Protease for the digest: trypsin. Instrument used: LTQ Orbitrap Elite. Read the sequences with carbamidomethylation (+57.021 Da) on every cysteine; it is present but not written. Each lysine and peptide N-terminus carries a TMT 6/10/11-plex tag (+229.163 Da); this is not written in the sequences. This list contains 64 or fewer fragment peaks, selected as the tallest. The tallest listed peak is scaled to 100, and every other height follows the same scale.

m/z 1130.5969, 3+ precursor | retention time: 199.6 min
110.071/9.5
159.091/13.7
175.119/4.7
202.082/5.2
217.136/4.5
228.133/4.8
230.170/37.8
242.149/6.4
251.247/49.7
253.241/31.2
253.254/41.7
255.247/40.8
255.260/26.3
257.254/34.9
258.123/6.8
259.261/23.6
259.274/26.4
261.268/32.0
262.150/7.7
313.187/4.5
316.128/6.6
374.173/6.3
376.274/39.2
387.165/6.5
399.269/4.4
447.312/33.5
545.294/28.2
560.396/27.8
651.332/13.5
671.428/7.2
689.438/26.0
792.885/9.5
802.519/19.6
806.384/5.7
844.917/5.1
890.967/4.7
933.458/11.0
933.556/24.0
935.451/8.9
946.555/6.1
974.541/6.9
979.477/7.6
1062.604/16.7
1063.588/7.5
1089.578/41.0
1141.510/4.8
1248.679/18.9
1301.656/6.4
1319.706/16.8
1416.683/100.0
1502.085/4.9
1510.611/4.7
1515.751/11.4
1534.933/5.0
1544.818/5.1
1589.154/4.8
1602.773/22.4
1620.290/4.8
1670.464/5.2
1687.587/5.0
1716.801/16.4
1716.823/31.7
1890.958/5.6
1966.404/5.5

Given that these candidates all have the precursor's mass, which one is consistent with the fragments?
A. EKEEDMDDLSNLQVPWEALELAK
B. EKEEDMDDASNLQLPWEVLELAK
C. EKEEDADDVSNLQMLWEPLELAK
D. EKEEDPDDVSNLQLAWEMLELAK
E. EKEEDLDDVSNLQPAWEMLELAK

D (EKEEDPDDVSNLQLAWEMLELAK). Match counts for b and y ions: 8 for A, 8 for B, 8 for C, 19 for D and 13 for E.

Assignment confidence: high
Explained peaks:
| m/z | ion |
|---|---|
| 159.09 | Imm-W |
| 202.08 | internal SN |
| 228.13 | internal NL |
| 230.17 | cleaved tag |
| 242.15 | internal LQ |
| 258.12 | internal AW |
| 313.19 | internal QLA |
| 316.13 | internal WE |
| 374.17 | internal EML |
| 376.27 | y1 |
| 387.17 | internal AWE |
| 447.31 | y2 |
| 545.29 | b5²⁺ |
| 560.40 | y3 |
| 651.33 | b7²⁺ |
| 671.43 | y4-H2O |
| 689.44 | y4 |
| 792.89 | b10-H2O²⁺ |
| 802.52 | y5 |
| 933.56 | y6 |
| 946.56 | a4 |
| 974.54 | b4 |
| 979.48 | b13²⁺ |
| 1062.60 | y7 |
| 1089.58 | b5 |
| 1248.68 | y8 |
| 1301.66 | b7 |
| 1319.71 | y9 |
| 1416.68 | b8 |
| 1515.75 | b9 |
| 1602.77 | b10 |
| 1716.82 | b11 |